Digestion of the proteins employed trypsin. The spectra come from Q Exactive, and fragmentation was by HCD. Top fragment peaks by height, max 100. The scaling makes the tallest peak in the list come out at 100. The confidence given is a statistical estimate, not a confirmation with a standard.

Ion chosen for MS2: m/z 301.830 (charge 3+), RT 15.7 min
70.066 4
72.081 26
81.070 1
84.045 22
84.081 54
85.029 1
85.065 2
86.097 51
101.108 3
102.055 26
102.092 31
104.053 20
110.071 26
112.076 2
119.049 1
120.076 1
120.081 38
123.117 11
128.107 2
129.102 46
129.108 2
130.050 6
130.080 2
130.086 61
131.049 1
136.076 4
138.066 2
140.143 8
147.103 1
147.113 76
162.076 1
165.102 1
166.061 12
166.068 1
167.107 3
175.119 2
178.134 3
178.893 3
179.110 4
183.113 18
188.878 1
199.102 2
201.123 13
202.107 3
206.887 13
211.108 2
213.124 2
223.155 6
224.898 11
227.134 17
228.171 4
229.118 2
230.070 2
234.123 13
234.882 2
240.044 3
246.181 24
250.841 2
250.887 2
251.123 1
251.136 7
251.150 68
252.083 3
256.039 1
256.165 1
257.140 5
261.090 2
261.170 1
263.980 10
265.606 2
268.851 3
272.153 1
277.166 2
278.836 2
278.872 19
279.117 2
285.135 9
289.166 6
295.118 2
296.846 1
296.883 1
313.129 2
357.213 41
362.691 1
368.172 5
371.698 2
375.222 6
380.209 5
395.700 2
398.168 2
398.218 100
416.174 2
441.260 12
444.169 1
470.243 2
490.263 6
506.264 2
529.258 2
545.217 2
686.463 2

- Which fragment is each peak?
  imm(V) 72.081 | imm(E-H2O) 84.045 | imm(K-NH3) 84.081 | imm(L/I) 86.097 | imm(K) 101.108 | imm(E) 102.055 | imm(M) 104.053 | imm(H) 110.071 | imm(F) 120.081 | y1-H2O 129.102 | y1-NH3 130.086 | y1 147.113 | y3-H2O²⁺ 179.110 | int(EV-CO) 201.123 | int(EV-H2O) 211.108 | a2 223.155 | y2-H2O 228.171 | int(EV) 229.118 | y2 246.181 | int(FM-CO) 251.123 | b2 251.150 | int(HF-CO) 257.140 | int(ME) 261.090 | int(FM) 279.117 | int(HF) 285.135 | y3-H2O 357.213 | y3 375.222 | b3-H2O 380.209 | y6²⁺ 395.700 | b3 398.218 | int(HFM) 416.174 | y4 506.264 | b4 529.258 | int(HFME) 545.217

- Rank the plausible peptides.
  LHFMEVK (prob. 0.99)